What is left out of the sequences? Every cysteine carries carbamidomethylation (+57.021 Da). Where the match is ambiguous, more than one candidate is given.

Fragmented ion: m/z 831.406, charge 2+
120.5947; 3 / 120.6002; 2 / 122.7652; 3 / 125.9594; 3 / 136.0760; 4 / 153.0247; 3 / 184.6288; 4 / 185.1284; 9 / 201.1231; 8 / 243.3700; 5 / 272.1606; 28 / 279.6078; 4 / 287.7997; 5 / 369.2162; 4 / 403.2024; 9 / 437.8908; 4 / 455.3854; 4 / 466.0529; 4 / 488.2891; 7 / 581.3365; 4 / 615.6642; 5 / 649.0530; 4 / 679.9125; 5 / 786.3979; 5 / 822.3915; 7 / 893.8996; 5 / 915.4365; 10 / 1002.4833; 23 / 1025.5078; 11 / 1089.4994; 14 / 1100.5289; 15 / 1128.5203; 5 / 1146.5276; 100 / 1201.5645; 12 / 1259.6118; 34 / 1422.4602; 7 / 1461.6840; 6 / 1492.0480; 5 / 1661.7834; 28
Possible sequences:
#1 SLAMLGSSEDNTALSR(+10.01) (prob. 0.99)
Modifications: a heavy SILAC label on R16 | Theoretical neutral mass: 1660.7966 Da | Share of listed intensity explained: 62% | Taxon: Homo sapiens | Precursor neutral mass: 1660.797 Da
Annotated peaks:
185.1284 → y1
201.1231 → b2
272.1606 → b3
403.2024 → b4
786.3979 → y7
822.3915 → prec-H2O++
915.4365 → y8
1002.4833 → y9
1089.4994 → y10
1128.5203 → y11-H2O
1146.5276 → y11
1259.6118 → y12
1461.6840 → y14

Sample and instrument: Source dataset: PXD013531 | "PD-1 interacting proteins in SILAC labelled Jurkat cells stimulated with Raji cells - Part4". The specimen is from Homo sapiens. Protein cleavage by trypsin. MS used: Orbitrap Fusion Lumos. These are deconvoluted peaks, so an ion of higher charge, the precursor included, can appear at its 1+ m/z.